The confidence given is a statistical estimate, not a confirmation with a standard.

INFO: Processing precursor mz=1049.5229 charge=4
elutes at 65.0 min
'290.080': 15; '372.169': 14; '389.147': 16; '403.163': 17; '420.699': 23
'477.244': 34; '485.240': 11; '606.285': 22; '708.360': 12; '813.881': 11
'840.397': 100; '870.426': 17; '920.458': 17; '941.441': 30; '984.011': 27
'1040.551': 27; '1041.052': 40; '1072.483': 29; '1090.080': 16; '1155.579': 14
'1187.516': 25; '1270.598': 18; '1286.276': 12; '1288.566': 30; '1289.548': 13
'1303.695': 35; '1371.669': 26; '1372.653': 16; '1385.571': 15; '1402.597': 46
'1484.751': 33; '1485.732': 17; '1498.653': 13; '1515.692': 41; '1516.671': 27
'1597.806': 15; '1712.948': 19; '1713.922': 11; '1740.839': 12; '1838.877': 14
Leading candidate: VLKPVFSC(+57.02)PDPIRGGDDILVLC(+57.02)EVLNTDMTPHESNTR
Match probability: 90%
Modifications: carbamidomethylation on C8 and carbamidomethylation on C22
Elemental formula: C180H292N50O59S3
Precursor error: +1.8 ppm
Backbone bonds with an ion: 13 of 36
Precursor neutral mass: 4194.062 Da
Stretches of unproven order: V1-I18, L21-V24, S34-R37
Annotated peaks: y7 at 840.397, y12 at 1402.597, y13 at 1515.692, b19^2+ M+1 at 1041.052, y4 at 477.244, y11 at 1288.566, y8 at 941.441, y9 at 1072.483, b18^2+ at 984.011, b19^2+ at 1040.551, y10 at 1187.516, y7^2+ at 420.699, y5 at 606.285, int LC(+57.02)E at 403.163, int C(+57.02)EV at 389.147, b20^2+ at 1090.080, y12-NH3 at 1385.571, int C(+57.02)E at 290.080, y6^2+ at 372.169, y13-NH3 at 1498.653

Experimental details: Organism of origin: Streptomyces peucetius subsp. caesius. Protein digestion was performed with trypsin. Recorded with HCD fragmentation (instrument: Q Exactive HF).